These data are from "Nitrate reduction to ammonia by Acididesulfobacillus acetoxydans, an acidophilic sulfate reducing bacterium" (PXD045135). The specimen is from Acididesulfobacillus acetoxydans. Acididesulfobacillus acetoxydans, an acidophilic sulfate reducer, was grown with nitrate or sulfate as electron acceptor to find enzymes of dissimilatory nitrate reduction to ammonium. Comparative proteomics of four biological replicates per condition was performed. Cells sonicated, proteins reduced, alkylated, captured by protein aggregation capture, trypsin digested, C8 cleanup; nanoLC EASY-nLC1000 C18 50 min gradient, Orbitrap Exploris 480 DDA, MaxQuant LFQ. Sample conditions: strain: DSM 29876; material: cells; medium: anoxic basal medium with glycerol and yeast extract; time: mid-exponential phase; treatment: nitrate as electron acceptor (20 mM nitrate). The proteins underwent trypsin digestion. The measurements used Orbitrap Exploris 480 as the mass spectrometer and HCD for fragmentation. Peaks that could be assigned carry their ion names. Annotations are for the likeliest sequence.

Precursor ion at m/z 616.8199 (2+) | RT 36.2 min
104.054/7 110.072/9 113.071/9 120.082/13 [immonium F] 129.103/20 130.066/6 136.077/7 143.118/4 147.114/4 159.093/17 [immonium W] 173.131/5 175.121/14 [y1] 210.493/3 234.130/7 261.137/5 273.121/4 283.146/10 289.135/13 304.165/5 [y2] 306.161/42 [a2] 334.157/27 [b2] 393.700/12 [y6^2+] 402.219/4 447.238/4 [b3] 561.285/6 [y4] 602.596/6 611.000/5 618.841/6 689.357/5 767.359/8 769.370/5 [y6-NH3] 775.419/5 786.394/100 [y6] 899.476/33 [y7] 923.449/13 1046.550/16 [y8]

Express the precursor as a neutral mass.
Multiplying (m/z − 1.00728) by 2 gives a neutral mass of 1231.625 Da.

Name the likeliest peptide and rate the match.
1. WFLPQAWER (99%)